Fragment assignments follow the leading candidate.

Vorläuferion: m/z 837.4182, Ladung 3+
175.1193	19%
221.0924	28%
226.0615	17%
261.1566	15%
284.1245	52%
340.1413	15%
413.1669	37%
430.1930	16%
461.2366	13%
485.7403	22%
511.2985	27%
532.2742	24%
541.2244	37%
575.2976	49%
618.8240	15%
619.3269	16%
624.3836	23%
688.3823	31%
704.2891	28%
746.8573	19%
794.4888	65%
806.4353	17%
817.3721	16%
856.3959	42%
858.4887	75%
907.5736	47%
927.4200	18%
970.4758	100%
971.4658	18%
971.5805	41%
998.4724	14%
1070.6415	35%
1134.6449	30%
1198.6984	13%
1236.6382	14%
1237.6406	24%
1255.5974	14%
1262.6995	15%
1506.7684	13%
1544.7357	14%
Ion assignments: 618.82 is y12++, 619.33 is y12++ iso1, 1236.64 is y12
Putative IDs:
1) GPVQNLDDHLANPGVNNAFAFATK, uncertain, 60%
2) another sequence or form, uncertain, 40%
Measured neutral mass: 2509.233 Da

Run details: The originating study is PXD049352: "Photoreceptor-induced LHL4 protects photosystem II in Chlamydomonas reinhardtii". This one is from Chlamydomonas reinhardtii. The digesting enzyme was trypsin. Acquisition was done on Orbitrap Exploris 480.